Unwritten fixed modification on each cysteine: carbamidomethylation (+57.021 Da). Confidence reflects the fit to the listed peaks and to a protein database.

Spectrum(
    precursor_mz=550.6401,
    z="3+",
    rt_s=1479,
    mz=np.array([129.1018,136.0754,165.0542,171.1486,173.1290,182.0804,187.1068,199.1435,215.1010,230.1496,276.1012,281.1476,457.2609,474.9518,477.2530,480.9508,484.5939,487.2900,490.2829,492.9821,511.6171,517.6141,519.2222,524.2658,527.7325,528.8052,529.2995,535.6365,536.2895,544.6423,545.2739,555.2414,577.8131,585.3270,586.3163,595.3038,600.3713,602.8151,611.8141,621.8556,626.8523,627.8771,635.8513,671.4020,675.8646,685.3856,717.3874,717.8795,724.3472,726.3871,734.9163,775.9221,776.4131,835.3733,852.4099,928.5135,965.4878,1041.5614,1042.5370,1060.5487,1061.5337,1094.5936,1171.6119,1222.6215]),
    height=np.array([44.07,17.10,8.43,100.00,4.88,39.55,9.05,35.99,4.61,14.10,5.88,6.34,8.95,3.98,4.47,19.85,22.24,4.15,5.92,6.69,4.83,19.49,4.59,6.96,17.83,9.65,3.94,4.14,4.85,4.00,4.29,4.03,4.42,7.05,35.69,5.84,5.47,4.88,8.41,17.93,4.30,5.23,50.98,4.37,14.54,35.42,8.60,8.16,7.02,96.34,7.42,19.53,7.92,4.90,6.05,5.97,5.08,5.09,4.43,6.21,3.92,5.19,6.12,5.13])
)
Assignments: immonium Y at 136.0754; a2 at 171.1486; y1 at 182.0804; int. DV-CO at 187.1068; b2 at 199.1435; int. DV at 215.1010; int. TK at 230.1496; y2 at 281.1476; y12^3 at 484.5939; y13^3 at 517.6141; y4 at 524.2658; precursor-H2O^3 at 544.6423; y5 at 595.3038; y10-H2O^2 at 602.8151; y10^2 at 611.8141; b11^2 at 627.8771; y11^2 at 675.8646; b12^2 at 685.3856; y12-H2O^2 at 717.3874; y12-NH3^2 at 717.8795; y6 at 724.3472; y12^2 at 726.3871; b13^2 at 734.9163; y13^2 at 775.9221; y7-NH3 at 835.3733; y7 at 852.4099; y8 at 965.4878; y10 at 1222.6215
Interpretation: VVTKEKIQEAKDVY (confident, 99%)
Elemental formula: C74H124N18O24; Calculated monoisotopic mass: 1648.9036 Da; Matched intensity: 60%; Backbone bonds with an ion: 12 of 13; Protein match: Nicotinamide phosphoribosyltransferase (NAMPT, P43490); Location: 74-87; Species: Homo sapiens

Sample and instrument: Sample: Homo sapiens. Frag. method: HCD.